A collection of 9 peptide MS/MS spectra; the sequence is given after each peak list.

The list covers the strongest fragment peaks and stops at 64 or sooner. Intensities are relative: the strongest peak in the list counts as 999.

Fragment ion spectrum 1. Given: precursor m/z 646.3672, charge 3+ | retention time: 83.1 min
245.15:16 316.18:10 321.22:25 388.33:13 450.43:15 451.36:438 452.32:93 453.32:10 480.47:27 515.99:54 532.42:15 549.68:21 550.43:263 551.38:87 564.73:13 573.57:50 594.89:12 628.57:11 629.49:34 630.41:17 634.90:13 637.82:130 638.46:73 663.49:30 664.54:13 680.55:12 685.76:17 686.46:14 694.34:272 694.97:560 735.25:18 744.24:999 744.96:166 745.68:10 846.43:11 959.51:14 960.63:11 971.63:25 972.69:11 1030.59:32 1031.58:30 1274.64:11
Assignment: [+304.2071]-YYTNLADELVK[+304.2071]
Conf.: very high, 99%
Intensity explained: 68%; Bond coverage: 6 of 10; Residues whose order the peaks leave open: Y1-L5
Marked peaks: y1 = 451.36, y1 isotope = 452.32, b5^2+ = 480.47, b6^2+ = 515.99, y2 = 550.43, y2 isotope = 551.38, b7^2+ = 573.57, b8^2+ = 637.82, y3 = 663.49, y3 isotope = 664.54, b9^2+ = 694.34, b10^2+ = 744.24, b5 = 959.51, b5 isotope = 960.63, b6 = 1030.59, b8 = 1274.64

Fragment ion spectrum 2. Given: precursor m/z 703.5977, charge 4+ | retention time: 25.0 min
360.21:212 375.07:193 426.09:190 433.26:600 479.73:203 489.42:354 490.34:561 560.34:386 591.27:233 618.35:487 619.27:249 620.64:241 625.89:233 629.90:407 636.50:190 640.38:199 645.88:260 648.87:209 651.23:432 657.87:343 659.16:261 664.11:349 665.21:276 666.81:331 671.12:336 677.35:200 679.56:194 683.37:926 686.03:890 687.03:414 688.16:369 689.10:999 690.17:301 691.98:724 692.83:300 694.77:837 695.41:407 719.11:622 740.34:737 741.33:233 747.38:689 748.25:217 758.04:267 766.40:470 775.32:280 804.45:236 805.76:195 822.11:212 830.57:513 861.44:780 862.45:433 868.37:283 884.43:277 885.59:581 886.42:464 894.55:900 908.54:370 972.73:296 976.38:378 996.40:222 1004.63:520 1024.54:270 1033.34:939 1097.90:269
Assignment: [+304.2071]-QGQEGGYQQRPPGQQQGGHEQGR
Conf.: very high, 99%
Intensity explained: 50%; Bond coverage: 16 of 22; Source protein: Protein argonaute-2 (AGO2, Q9VUQ5); Residues whose order the peaks leave open: G13-Q14, G18-E20, Q21-R23
Marked peaks: y3 = 360.21, b1 = 433.26, b2 = 490.34, y11^2+ = 591.27, b3 = 618.35, b3 isotope = 619.27, y17^3+ = 651.23, y6 = 683.37, b10^2+ = 719.11, y7 = 740.34, y7 isotope = 741.33, b4 = 747.38, b4 isotope = 748.25, y14^2+ = 766.40, b5 = 804.45, y15^2+ = 830.57, b6 = 861.44, b6 isotope = 862.45, y8 = 868.37, y16^2+ = 894.55, b14^2+ = 908.54, b15^2+ = 972.73, y17^2+ = 976.38, y9 = 996.40, y18^2+ = 1004.63, b7 = 1024.54, y19^2+ = 1033.34, y20^2+ = 1097.90

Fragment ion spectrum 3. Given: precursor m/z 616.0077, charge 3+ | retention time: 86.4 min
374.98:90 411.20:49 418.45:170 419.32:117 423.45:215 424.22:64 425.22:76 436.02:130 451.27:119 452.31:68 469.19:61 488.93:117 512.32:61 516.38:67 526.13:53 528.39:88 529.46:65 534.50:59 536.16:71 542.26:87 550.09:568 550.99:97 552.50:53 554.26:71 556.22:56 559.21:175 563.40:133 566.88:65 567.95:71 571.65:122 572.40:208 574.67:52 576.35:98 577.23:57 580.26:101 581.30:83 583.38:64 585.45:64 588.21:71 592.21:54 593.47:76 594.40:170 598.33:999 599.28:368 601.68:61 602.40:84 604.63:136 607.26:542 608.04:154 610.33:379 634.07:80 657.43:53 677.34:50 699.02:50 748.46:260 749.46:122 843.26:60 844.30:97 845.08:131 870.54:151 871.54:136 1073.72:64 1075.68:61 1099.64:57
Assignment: [+304.2071]-SEVGAPMPGTVIDIR
Conf.: high, 90%
Intensity explained: 52%; Bond coverage: 6 of 14; Residues whose order the peaks leave open: S1-G4, G9-V11, I12-R15
Marked peaks: b6^2+ = 423.45, y8^2+ = 436.02, b7^2+ = 488.93, y4 = 516.38, b8-H2O^2+ = 528.39, y10^2+ = 550.09, y11-H2O^2+ = 576.35, y11^2+ = 585.45, y5-NH3 = 598.33, y5-NH3 isotope = 599.28, b3-H2O = 602.40, b10-H2O^2+ = 607.26, precursor-H2O^3+ = 610.33, b4 = 677.34, b5 = 748.46, b5 isotope = 749.46, y8 = 870.54, b8 = 1073.72

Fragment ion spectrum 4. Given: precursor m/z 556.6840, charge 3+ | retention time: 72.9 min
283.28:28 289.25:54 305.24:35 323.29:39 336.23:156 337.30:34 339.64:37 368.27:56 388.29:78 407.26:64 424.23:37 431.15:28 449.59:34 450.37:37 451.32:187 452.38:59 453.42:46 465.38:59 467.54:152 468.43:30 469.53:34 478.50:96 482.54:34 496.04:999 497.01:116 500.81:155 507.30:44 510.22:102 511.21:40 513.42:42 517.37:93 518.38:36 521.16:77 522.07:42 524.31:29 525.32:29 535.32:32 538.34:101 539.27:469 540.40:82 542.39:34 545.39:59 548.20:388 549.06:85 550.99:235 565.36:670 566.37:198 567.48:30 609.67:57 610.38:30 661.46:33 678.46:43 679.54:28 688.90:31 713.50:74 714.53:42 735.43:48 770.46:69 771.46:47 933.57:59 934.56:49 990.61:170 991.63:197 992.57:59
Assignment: [+304.2071]-LVPVGYGINK[+304.2071]
Conf.: very high, 99%
Intensity explained: 49%; Bond coverage: 7 of 9; Source protein: Probable elongation factor 1-beta (eEF1beta, O96827); Residues whose order the peaks leave open: L1-V2, P3-V4
Marked peaks: y1 = 451.32, y1 isotope = 452.38, b6^2+ = 467.54, y6^2+ = 478.50, b7^2+ = 496.04, b2 = 517.37, b2 isotope = 518.38, precursor-H2O^3+ = 550.99, y2 = 565.36, y2 isotope = 566.37, y3-NH3 = 661.46, y3 = 678.46, b4 = 713.50, b4 isotope = 714.53, y4 = 735.43, b5 = 770.46, b6 = 933.57, b7 = 990.61

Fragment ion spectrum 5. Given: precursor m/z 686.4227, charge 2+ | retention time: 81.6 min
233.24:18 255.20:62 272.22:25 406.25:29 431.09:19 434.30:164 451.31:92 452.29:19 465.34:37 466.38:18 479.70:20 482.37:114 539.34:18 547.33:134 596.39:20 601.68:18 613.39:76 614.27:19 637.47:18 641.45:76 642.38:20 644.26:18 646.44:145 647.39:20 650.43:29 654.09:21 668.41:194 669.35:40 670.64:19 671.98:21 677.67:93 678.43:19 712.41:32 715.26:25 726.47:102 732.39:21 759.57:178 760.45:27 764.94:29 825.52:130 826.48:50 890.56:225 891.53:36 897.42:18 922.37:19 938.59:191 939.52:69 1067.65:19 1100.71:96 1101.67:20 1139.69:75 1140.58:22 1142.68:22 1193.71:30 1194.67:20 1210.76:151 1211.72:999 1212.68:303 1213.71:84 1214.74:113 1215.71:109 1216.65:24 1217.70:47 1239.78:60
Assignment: [+304.2071]-ELVLMPLPR
Conf.: very high, 99%
Intensity explained: 41%; Bond coverage: 6 of 8; Source protein: Terribly reduced optic lobes, isoform BD (trol, A0ACD4DAU3); Residues whose order the peaks leave open: P6-L7, P8-R9
Marked peaks: y2-NH3 = 255.20, y2 = 272.22, a1 = 406.25, b1 = 434.30, y4-NH3 = 465.34, y4 = 482.37, b2 = 547.33, y5 = 613.39, y5 isotope = 614.27, b3 = 646.44, b3 isotope = 647.39, precursor-H2O^2+ = 677.67, y6 = 726.47, b4 = 759.57, b4 isotope = 760.45, y7 = 825.52, y7 isotope = 826.48, b5 = 890.56, b5 isotope = 891.53, y8 = 938.59, y8 isotope = 939.52, b7 = 1100.71, b7 isotope = 1101.67

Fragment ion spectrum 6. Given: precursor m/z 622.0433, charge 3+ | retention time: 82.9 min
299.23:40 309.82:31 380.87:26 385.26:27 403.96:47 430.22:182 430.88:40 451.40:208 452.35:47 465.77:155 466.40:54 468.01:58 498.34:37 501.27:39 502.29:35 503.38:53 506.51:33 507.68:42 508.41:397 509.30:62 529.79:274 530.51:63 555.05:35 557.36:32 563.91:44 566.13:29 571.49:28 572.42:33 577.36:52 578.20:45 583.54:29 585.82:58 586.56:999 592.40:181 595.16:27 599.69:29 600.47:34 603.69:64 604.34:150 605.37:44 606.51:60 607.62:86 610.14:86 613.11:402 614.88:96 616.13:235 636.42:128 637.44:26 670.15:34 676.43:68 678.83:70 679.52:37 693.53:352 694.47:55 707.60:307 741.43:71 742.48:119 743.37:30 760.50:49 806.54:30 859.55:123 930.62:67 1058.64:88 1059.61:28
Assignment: [+304.2071]-VENLVAQLGQGK[+304.2071]
Conf.: very high, 99%
Intensity explained: 62%; Bond coverage: 8 of 11; Source protein: Odorant-binding protein 44a, isoform A (Obp44a, Q7K084); Residues whose order the peaks leave open: V1-L4
Marked peaks: y1 = 451.40, y1 isotope = 452.35, b6^2+ = 465.77, y6^2+ = 468.01, y7^2+ = 503.38, y2 = 508.41, y2 isotope = 509.30, b7^2+ = 529.79, b8^2+ = 586.56, b9^2+ = 614.88, precursor-H2O^3+ = 616.13, y3 = 636.42, y3 isotope = 637.44, y4-NH3 = 676.43, y4 = 693.53, y4 isotope = 694.47, b11^2+ = 707.60, b4-H2O = 742.48, b4-H2O isotope = 743.37, b4 = 760.50, y5 = 806.54, b5 = 859.55, b6 = 930.62, b7 = 1058.64, b7 isotope = 1059.61

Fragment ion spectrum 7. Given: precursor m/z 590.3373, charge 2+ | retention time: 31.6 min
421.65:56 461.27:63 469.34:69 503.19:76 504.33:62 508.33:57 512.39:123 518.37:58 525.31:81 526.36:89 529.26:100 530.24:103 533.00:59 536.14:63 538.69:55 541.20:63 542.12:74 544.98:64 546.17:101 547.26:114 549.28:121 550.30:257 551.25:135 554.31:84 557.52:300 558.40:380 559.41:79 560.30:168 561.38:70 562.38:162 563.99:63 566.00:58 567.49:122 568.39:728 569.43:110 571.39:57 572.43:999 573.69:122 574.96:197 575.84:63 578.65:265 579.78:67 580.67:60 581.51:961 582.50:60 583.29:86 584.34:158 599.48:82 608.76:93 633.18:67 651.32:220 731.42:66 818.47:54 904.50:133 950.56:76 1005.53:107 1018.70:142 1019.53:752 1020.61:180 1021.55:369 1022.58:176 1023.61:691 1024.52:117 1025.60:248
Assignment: [+304.2071]-GSTTPGVTR
Conf.: high, 90%
Intensity explained: 17%; Bond coverage: 6 of 8; Source protein: Protein 4.1 homolog (cora, Q9V8R9); Residues whose order the peaks leave open: P5-V7
Marked peaks: y5 = 529.26, b3 = 550.30, precursor-H2O^2+ = 581.51, b4 = 651.32, y7 = 731.42, y8 = 818.47, b7 = 904.50, b8 = 1005.53

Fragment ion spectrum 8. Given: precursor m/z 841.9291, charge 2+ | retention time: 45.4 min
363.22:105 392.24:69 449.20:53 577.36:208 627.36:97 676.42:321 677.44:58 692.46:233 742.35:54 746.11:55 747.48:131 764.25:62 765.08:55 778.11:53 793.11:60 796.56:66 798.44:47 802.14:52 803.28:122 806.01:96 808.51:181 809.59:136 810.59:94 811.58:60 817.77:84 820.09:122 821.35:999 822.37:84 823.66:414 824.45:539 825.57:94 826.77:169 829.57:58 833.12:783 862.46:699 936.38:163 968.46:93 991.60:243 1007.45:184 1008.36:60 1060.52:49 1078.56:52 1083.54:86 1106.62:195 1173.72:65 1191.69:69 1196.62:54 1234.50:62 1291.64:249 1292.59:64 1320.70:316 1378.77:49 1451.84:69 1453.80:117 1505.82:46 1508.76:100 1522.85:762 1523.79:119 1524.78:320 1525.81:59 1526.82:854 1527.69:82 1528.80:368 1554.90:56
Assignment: [+304.2071]-SGQVADESLESTR
Conf.: very high, 99%
Intensity explained: 49%; Bond coverage: 11 of 12; Source protein: Synaptosomal-associated protein (Snap24, Q9VH76); Residues whose order the peaks leave open: S11-T12
Marked peaks: y3 = 363.22, b1 = 392.24, b2 = 449.20, b3 = 577.36, b4 = 676.42, b4 isotope = 677.44, y6 = 692.46, b5 = 747.48, y7 = 821.35, y7 isotope = 822.37, precursor-H2O^2+ = 833.12, b6 = 862.46, y8 = 936.38, b7 = 991.60, y9 = 1007.45, y9 isotope = 1008.36, b8-H2O = 1060.52, b8 = 1078.56, y10 = 1106.62, b9-H2O = 1173.72, b9 = 1191.69, y11 = 1234.50, y12 = 1291.64, y12 isotope = 1292.59, b10 = 1320.70, b12 = 1508.76

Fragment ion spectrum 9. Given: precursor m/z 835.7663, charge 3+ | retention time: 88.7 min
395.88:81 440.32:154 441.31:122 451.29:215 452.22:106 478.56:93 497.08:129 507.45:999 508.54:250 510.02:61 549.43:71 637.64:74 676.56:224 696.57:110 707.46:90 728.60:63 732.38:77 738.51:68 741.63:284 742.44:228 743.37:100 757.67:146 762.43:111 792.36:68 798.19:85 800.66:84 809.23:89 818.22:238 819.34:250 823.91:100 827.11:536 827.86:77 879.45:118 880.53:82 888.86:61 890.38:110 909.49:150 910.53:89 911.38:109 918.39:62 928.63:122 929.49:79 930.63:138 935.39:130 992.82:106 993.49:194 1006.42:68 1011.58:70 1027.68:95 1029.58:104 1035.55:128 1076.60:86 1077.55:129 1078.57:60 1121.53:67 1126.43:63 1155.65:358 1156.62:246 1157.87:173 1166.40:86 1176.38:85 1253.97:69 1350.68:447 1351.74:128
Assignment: [+304.2071]-DVMSAALYPQVTNDFLNFR
Conf.: high, 90%
Intensity explained: 22%; Bond coverage: 8 of 18; Residues whose order the peaks leave open: D1-M3, S4-A6, P9-D14, N17-F18
Marked peaks: y4 = 549.43, y5 = 696.57, y12^2+ = 757.67, b6 = 879.45, b6 isotope = 880.53, y16^2+ = 928.63, b16^2+ = 1035.55, b8 = 1155.65, b8 isotope = 1156.62, b18^2+ = 1166.40, y11 = 1350.68, y11 isotope = 1351.74

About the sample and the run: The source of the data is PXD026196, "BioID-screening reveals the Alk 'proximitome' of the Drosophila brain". Taxonomy: Drosophila melanogaster. Streptavidin pull-down of biotinylated proteins from larval brains, on-bead LysC/trypsin digestion, TMTpro labelling, high-pH reversed-phase fractionation; nanoLC C18 on Orbitrap Fusion Lumos, data-dependent SPS-MS3 reporter quantitation. Sample conditions: material: larval brain; extract: streptavidin pull-down of biotinylated proteins. The peptides come from proteins digested with trypsin. Which instrument and fragmentation? Orbitrap Fusion Lumos and CID. Expect fragment mass errors of up to 0.5 m/z.